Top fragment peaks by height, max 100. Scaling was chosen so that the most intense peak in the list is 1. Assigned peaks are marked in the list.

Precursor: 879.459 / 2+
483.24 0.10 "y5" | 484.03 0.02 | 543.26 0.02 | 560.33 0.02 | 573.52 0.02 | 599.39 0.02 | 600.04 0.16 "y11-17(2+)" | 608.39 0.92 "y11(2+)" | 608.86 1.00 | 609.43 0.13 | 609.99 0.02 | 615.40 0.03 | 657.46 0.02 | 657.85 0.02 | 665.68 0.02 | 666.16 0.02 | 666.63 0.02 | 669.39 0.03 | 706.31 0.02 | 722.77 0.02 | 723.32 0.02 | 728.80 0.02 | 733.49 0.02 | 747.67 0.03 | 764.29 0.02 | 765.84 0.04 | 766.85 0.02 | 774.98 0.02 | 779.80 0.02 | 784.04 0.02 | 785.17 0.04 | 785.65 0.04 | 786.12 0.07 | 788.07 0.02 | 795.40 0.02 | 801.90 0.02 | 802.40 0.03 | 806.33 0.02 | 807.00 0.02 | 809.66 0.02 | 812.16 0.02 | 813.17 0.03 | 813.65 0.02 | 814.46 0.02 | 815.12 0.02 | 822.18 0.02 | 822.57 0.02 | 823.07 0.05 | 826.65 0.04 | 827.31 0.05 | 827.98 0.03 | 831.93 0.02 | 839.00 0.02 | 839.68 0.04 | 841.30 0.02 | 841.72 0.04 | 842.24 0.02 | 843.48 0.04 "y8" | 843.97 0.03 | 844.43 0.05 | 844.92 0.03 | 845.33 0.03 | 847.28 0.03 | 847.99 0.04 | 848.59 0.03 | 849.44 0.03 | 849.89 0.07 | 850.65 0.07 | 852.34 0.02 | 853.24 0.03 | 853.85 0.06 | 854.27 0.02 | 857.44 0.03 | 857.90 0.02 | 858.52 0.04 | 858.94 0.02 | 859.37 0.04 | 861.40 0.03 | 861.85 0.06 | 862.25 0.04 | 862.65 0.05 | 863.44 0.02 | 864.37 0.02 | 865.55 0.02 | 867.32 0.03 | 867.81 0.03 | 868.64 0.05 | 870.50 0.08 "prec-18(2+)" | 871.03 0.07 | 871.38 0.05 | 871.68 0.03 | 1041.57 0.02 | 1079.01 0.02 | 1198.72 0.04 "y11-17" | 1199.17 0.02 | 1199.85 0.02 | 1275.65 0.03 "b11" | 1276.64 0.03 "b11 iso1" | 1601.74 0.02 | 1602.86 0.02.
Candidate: INAEDPFKGFRPGPGR [secure]
Modified residues: none | Molecular formula: C79H120N24O22 | Calculated mass: 1756.9009 Da | Share of listed intensity explained: 27% | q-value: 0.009 | Neutral mass: 1756.903 Da | Order not fixed by the main ion series: I1-D5, P6-K8, G9-R11, P12-R16

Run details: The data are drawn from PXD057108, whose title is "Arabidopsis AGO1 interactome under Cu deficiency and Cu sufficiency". Organism of origin: Arabidopsis thaliana. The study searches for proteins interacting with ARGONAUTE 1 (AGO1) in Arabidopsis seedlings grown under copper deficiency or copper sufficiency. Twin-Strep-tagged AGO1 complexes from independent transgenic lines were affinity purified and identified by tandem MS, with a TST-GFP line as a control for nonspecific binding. Conditions of this sample: strain: Col-0; material: seedlings; time: 12 days growth; extract: Strep-Tactin affinity purification of TST-AGO1 complexes. Protease used: trypsin. Instrument: Orbitrap Fusion, CID. Fragment tolerance: 0.5 m/z.